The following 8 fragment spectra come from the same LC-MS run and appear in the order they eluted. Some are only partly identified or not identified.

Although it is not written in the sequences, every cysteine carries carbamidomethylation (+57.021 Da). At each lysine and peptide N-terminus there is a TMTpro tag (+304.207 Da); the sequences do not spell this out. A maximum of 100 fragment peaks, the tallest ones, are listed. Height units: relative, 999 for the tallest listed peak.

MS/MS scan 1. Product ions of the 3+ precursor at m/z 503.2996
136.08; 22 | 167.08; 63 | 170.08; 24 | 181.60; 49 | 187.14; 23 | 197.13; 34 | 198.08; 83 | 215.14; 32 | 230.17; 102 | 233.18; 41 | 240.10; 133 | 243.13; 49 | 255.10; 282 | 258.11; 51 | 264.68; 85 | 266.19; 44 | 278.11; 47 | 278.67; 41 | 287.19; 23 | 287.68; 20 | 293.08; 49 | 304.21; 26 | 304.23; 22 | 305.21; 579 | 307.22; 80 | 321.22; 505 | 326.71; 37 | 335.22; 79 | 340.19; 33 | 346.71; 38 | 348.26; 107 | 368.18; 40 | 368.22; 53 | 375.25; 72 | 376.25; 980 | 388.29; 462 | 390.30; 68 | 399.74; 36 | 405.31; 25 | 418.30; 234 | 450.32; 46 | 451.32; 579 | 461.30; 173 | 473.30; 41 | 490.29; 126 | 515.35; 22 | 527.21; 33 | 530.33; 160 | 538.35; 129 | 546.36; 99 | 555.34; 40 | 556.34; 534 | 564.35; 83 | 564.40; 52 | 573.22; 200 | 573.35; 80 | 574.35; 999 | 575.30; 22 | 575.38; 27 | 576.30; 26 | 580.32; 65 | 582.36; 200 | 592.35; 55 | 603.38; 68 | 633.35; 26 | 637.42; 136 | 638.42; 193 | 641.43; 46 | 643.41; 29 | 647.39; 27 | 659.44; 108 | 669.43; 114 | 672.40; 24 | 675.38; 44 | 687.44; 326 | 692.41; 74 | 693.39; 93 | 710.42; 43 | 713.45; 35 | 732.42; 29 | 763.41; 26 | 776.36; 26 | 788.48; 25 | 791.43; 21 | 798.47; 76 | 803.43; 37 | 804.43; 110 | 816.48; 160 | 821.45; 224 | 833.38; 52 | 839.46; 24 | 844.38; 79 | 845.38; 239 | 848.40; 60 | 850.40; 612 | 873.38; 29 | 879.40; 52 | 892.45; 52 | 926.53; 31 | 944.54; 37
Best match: no confident match
Precursor neutral mass: 1506.877 Da

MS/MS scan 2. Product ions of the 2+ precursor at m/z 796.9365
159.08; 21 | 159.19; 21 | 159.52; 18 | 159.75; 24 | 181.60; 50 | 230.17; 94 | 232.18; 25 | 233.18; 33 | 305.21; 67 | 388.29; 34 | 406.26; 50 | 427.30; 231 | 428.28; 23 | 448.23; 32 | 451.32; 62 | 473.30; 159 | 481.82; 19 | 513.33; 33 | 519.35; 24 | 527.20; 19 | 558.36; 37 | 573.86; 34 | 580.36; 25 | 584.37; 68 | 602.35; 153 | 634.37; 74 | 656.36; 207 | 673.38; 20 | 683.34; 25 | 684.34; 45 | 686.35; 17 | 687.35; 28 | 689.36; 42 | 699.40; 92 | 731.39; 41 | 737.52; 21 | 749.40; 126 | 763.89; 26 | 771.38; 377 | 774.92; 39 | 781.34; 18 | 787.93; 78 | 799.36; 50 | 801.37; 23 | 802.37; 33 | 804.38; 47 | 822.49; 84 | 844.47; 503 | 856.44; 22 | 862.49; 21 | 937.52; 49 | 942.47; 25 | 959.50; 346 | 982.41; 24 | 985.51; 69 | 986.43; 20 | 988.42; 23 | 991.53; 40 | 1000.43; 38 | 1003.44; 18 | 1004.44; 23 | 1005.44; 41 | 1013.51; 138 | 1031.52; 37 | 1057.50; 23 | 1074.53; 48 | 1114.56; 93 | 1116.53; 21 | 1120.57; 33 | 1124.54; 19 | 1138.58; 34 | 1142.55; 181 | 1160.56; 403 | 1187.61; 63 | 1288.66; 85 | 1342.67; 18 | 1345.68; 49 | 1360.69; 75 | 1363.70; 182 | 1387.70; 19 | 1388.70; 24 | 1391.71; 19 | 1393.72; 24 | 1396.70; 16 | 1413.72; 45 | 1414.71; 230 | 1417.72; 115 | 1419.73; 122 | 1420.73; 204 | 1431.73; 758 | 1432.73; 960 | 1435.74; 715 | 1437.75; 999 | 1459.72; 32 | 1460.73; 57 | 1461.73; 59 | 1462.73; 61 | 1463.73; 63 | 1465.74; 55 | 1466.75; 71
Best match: TIDDLEEK with a sodium ion in place of a proton (+21.982 Da) (unlocalised), 90%
Protein: Tropomyosin alpha-4 chain (Tpm4, Q6IRU2); Protein's organism: Mus musculus; Precursor neutral mass: 1591.858 Da
Assigned peaks: [(305.21, "tag ion"), (406.26, "b_1"), (451.32, "y_1"), (519.35, "b_2"), (580.36, "y_2"), (634.37, "b_3"), (731.39, "y_3"), (749.40, "b_4"), (787.93, "prec-H2O++"), (844.47, "y_4"), (862.49, "b_5"), (942.47, "y_5-NH3"), (959.50, "y_5"), (985.51, "a_6"), (1013.51, "b_6"), (1057.50, "y_6-NH3"), (1074.53, "y_6"), (1114.56, "a_7"), (1124.54, "b_7-H2O"), (1142.55, "b_7"), (1187.61, "y_7")]

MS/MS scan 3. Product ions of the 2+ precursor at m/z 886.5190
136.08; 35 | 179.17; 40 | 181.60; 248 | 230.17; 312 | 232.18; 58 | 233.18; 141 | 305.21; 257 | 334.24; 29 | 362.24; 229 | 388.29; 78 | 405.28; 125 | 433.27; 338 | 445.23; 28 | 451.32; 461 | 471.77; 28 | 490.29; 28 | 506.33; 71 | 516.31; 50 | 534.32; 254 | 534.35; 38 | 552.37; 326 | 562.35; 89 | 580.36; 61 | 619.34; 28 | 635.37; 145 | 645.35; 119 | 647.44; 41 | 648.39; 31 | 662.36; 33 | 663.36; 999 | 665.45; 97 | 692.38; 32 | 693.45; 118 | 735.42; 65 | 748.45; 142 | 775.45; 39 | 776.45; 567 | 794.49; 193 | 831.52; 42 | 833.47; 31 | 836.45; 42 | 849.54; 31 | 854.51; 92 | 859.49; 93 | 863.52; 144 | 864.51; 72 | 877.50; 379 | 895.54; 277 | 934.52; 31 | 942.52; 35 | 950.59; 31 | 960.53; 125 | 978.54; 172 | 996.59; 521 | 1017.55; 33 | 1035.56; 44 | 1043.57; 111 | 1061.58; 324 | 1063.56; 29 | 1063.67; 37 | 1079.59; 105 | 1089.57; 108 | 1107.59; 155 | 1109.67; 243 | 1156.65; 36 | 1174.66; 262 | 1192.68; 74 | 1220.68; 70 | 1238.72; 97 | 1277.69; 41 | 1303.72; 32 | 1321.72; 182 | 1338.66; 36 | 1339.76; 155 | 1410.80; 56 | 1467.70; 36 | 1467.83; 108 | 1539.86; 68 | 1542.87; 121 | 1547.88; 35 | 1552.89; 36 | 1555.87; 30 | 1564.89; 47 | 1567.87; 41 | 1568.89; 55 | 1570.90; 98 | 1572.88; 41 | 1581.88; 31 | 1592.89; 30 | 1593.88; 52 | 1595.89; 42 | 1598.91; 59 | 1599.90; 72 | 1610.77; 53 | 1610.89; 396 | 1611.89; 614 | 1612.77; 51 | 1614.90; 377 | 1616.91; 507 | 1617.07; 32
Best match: GATEITTTIT(fo)K, 50% / GATEITTT(fo)ITK, 40%
Protein: Alpha-2-macroglobulin (A2M, Q7SIH1); Protein's organism: Bos taurus; Precursor neutral mass: 1771.023 Da
Assigned peaks (best match): [(305.21, "tag ion"), (334.24, "a_1"), (362.24, "b_1"), (405.28, "a_2"), (433.27, "b_2"), (445.23, "TEIT internal"), (451.32, "y_1"), (506.33, "a_3"), (516.31, "b_3-H2O"), (534.32, "b_3"), (562.35, "y_2-H2O"), (580.36, "y_2"), (635.37, "a_4"), (645.35, "b_4-H2O"), (663.36, "b_4"), (693.45, "y_3"), (748.45, "a_5"), (776.45, "b_5"), (794.49, "y_4"), (859.49, "b_6-H2O"), (877.50, "b_6"), (895.54, "y_5"), (960.53, "b_7-H2O"), (978.54, "b_7"), (996.59, "y_6"), (1061.58, "b_8-H2O"), (1079.59, "b_8"), (1109.67, "y_7"), (1174.66, "b_9-H2O"), (1192.68, "b_9"), (1238.72, "y_8"), (1303.72, "b_10-H2O"), (1321.72, "b_10"), (1339.76, "y_9"), (1410.80, "y_10")]

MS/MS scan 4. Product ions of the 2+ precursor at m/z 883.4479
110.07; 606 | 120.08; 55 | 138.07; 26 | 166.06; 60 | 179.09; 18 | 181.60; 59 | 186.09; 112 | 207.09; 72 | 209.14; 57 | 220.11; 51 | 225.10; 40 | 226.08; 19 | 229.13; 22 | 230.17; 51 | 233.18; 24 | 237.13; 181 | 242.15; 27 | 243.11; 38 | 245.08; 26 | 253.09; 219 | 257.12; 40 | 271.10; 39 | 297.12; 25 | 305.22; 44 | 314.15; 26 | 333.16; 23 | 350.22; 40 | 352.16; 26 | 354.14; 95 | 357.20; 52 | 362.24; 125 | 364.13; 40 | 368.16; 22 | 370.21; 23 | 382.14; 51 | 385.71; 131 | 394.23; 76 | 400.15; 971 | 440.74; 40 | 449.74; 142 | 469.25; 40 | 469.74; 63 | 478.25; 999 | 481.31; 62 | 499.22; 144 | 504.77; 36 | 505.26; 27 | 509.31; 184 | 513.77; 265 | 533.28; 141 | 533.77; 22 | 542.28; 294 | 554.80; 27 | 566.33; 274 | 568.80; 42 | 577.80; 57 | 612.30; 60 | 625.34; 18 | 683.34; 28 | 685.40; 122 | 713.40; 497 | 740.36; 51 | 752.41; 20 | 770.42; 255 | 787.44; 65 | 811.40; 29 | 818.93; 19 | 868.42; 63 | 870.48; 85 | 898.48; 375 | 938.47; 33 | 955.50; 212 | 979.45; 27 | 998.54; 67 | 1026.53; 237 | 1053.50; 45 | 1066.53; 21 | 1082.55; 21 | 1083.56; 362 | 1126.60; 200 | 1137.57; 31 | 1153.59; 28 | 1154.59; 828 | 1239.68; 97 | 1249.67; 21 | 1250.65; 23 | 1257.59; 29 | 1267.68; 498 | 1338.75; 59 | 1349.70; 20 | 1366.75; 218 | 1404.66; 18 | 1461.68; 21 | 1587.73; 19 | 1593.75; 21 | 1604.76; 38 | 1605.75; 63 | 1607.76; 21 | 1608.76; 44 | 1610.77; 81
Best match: GFGFGQGAGALVHS(fo)E, 90%
Intensity explained: 69%; Protein: Cysteine and glycine-rich protein 1 (Csrp1, P97315); Protein's organism: Mus musculus; Precursor neutral mass: 1764.881 Da
Assigned peaks: [(110.07, "H immonium"), (120.08, "F immonium"), (186.09, "GQ internal"), (209.14, "VH-CO internal"), (225.10, "HS(fo)-CO internal"), (237.13, "VH internal"), (242.15, "GAL internal"), (243.11, "GQG internal"), (245.08, "y_2-H2O"), (253.09, "HS(fo) internal"), (257.12, "QGA internal"), (305.22, "tag ion"), (314.15, "GQGA internal"), (333.16, "FGQ internal"), (350.22, "LVH internal"), (352.16, "VHS(fo) internal"), (362.24, "b_1"), (382.14, "y_3-H2O"), (400.15, "y_3"), (481.31, "a_2"), (499.22, "y_4"), (509.31, "b_2"), (566.33, "b_3"), (612.30, "y_5"), (683.34, "y_6"), (685.40, "a_4"), (713.40, "b_4"), (740.36, "y_7"), (752.41, "b_13++"), (770.42, "b_5"), (811.40, "y_8"), (868.42, "y_9"), (870.48, "a_6"), (898.48, "b_6"), (938.47, "b_7-NH3"), (955.50, "b_7"), (979.45, "y_10-NH3"), (998.54, "a_8"), (1026.53, "b_8"), (1053.50, "y_11"), (1066.53, "b_9-NH3"), (1083.56, "b_9"), (1126.60, "a_10"), (1137.57, "b_10-NH3"), (1154.59, "b_10"), (1239.68, "a_11"), (1249.67, "b_11-H2O"), (1250.65, "b_11-NH3"), (1257.59, "y_13"), (1267.68, "b_11"), (1338.75, "a_12"), (1366.75, "b_12"), (1404.66, "y_14")]

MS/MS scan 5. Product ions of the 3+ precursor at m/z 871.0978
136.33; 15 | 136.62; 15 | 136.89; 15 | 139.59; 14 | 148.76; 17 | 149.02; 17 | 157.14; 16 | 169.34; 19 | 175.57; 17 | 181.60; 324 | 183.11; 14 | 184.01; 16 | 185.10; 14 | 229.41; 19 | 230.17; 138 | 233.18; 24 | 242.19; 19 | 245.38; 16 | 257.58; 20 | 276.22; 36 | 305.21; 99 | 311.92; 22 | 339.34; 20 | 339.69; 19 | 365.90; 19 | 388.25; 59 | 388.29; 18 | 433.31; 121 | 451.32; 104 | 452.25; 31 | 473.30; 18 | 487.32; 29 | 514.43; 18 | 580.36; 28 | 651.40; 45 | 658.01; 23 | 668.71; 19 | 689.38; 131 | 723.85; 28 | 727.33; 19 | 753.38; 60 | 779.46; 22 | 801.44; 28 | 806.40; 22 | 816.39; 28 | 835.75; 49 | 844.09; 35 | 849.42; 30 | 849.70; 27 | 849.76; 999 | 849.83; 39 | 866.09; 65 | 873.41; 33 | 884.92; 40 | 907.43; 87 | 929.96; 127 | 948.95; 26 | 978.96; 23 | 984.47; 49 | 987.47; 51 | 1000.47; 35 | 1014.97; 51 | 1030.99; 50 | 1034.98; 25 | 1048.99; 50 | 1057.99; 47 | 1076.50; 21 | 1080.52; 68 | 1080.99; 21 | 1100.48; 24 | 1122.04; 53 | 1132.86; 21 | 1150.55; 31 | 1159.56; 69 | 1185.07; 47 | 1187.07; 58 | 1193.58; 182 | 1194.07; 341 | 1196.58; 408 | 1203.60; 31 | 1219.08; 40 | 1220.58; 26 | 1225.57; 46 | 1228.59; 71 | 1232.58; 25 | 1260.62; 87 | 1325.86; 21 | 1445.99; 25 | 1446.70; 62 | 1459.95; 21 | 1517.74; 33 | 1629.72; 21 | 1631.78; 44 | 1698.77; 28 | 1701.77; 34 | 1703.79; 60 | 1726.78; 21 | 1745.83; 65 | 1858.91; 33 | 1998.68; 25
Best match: M(ox)VSDINNAWGCLEQAEK with a sodium ion in place of a proton (+21.982 Da); the site is not settled, 90%
Protein: Alpha-actinin-1 (Actn1, Q7TPR4); Protein's organism: Mus musculus; Precursor neutral mass: 2610.272 Da
Assigned peaks: [(305.21, "tag ion"), (433.31, "y_1-H2O"), (451.32, "y_1"), (452.25, "b_1"), (487.32, "b_2-CH4SO"), (580.36, "y_2"), (651.40, "y_3"), (689.38, "b_4-CH4SO"), (723.85, "y_9++"), (753.38, "b_4"), (779.46, "y_4"), (816.39, "y_11++"), (849.76, "prec-CH4SO+++"), (873.41, "y_12++"), (929.96, "y_13++"), (978.96, "y_14-NH3++"), (987.47, "y_14++"), (1030.99, "y_15++"), (1080.52, "y_16++"), (1203.60, "y_7"), (1260.62, "y_8"), (1446.70, "y_9"), (1517.74, "y_10"), (1631.78, "y_11"), (1745.83, "y_12"), (1858.91, "y_13")]

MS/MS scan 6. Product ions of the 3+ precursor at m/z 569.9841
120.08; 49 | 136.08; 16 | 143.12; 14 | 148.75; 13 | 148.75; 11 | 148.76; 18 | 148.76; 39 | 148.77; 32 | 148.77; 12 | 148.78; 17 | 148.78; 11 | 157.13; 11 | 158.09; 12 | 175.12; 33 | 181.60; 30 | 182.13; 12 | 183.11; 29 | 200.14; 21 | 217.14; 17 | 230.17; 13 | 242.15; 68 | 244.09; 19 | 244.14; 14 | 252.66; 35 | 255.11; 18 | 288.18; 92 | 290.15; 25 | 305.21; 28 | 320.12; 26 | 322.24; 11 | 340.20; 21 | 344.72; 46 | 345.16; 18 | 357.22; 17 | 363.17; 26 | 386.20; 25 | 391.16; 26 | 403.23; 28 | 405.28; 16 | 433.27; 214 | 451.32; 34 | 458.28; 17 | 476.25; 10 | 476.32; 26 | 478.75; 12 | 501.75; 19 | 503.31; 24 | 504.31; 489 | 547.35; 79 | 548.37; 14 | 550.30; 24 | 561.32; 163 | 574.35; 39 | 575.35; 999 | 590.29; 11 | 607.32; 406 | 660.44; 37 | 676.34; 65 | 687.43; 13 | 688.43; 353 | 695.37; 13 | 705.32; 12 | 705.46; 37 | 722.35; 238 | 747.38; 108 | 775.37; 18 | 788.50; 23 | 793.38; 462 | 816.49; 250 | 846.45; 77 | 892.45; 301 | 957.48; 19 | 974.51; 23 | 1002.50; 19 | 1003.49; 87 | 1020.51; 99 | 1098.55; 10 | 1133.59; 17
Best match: QAALQVADGFIS(fo)R, 90%
Intensity explained: 78%; Protein: Macrophage-capping protein (Capg, P24452); Protein's organism: Mus musculus; Precursor neutral mass: 1706.930 Da
Assigned peaks: [(120.08, "F immonium"), (158.09, "y_1-NH3"), (175.12, "y_1"), (242.15, "LQ internal"), (244.09, "ADG internal"), (290.15, "y_2"), (305.21, "tag ion"), (320.12, "DGF internal"), (386.20, "y_3-NH3"), (391.16, "ADGF internal"), (403.23, "y_3"), (405.28, "a_1"), (433.27, "b_1"), (476.32, "a_2"), (501.75, "y_9-H2O++"), (504.31, "b_2"), (547.35, "a_3"), (550.30, "y_4"), (575.35, "b_3"), (590.29, "y_5-NH3"), (607.32, "y_5"), (660.44, "a_4"), (688.43, "b_4"), (705.32, "y_6-NH3"), (722.35, "y_6"), (775.37, "y_7-H2O"), (788.50, "a_5"), (793.38, "y_7"), (816.49, "b_5"), (892.45, "y_8"), (1002.50, "y_9-H2O"), (1003.49, "y_9-NH3"), (1020.51, "y_9"), (1133.59, "y_10")]

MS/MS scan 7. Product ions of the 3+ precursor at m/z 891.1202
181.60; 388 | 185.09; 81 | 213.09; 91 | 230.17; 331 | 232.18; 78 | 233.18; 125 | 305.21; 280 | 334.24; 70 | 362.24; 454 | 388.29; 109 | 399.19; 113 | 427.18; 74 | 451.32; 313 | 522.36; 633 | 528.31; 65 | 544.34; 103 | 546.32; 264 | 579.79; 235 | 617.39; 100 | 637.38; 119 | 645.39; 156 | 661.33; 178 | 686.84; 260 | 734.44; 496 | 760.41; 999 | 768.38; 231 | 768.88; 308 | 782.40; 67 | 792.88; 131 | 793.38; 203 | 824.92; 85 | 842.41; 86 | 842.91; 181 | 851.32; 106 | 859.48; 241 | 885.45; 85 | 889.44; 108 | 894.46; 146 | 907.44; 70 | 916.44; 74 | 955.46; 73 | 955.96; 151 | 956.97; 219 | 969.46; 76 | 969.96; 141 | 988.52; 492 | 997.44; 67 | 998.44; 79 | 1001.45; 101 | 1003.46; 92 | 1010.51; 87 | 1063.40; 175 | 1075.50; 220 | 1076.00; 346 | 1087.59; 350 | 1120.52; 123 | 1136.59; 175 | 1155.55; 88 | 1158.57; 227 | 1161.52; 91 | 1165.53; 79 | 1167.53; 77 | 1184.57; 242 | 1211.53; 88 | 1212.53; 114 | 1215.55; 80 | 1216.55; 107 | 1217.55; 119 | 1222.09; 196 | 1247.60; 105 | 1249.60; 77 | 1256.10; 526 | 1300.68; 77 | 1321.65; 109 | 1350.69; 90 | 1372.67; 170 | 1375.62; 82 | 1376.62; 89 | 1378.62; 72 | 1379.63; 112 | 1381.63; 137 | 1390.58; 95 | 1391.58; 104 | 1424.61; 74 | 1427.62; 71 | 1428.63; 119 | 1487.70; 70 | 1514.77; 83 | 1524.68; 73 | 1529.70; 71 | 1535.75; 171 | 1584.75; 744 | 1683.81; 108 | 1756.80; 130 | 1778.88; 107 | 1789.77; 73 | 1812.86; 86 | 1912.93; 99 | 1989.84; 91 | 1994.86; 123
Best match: GPSVDVEVPDVDLECPDAK with a sodium ion in place of a proton (+21.982 Da) (unlocalised), 90%
Protein: AHNAK nucleoprotein (Ahnak, E9Q616); Protein's organism: Mus musculus; Precursor neutral mass: 2670.339 Da
Assigned peaks: [(185.09, "PS internal"), (213.09, "PD internal"), (305.21, "tag ion"), (334.24, "a_1"), (362.24, "b_1"), (399.19, "PSVD internal"), (451.32, "y_1"), (522.36, "y_2"), (528.31, "b_3-H2O"), (546.32, "b_3"), (617.39, "a_4"), (637.38, "y_3"), (645.39, "b_4"), (734.44, "y_4"), (760.41, "b_5"), (792.88, "y_11++"), (793.38, "y_11++ M+1"), (842.41, "y_12++"), (859.48, "b_6"), (885.45, "prec-NH3+++"), (894.46, "y_5"), (988.52, "b_7"), (1087.59, "b_8"), (1136.59, "y_7"), (1155.55, "y_18++"), (1321.65, "b_10"), (1350.69, "y_9"), (1487.70, "y_10"), (1535.75, "b_12"), (1584.75, "y_11"), (1683.81, "y_12"), (1812.86, "y_13")]

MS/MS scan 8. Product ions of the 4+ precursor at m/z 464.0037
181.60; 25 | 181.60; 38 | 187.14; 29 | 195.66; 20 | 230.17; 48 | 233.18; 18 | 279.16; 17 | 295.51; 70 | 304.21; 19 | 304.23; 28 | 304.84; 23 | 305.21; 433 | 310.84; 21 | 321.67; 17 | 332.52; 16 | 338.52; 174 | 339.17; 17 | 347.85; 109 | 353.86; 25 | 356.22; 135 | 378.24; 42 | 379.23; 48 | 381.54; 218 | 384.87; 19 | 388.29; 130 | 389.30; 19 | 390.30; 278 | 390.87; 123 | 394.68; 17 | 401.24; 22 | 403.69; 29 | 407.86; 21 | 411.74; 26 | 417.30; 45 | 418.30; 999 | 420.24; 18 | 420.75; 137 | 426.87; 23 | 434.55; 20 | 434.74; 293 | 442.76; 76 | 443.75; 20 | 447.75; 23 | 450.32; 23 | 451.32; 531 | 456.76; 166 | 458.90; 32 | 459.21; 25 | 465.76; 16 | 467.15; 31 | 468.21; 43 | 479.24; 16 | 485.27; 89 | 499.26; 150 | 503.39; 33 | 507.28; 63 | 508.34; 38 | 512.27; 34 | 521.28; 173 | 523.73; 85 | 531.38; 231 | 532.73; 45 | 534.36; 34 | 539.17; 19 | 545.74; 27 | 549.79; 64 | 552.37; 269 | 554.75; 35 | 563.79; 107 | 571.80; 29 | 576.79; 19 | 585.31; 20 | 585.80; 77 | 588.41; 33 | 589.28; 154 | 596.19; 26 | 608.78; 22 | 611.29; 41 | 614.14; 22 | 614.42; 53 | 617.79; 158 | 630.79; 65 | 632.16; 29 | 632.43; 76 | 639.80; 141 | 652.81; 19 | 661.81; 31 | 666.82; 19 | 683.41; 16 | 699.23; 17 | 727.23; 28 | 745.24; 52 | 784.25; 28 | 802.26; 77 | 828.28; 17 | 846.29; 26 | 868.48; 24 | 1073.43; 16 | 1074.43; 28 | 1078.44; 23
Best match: LITLEEEMTK plus a calcium ion in place of two protons (+37.947 Da), site not determined, 90%
Protein: Protein disulfide-isomerase (P4hb, P09103); Protein's organism: Mus musculus; Precursor neutral mass: 1851.986 Da
Assigned peaks: [(305.21, "tag ion"), (390.30, "a_1"), (418.30, "b_1"), (451.32, "y_1"), (503.39, "a_2"), (531.38, "b_2"), (534.36, "y_2-H2O"), (539.17, "LEE(ca)E internal"), (545.74, "y_6-H2O++"), (552.37, "y_2"), (554.75, "y_6++"), (611.29, "y_7++"), (614.42, "b_3-H2O"), (632.43, "b_3"), (652.81, "y_8-H2O++"), (661.81, "y_8++"), (683.41, "y_3")]

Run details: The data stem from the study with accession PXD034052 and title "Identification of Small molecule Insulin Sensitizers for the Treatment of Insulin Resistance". The sample analysed here came from Mus musculus. Enzyme used for proteolysis: trypsin. Peptides were fragmented with HCD and the spectra were recorded on Orbitrap Eclipse.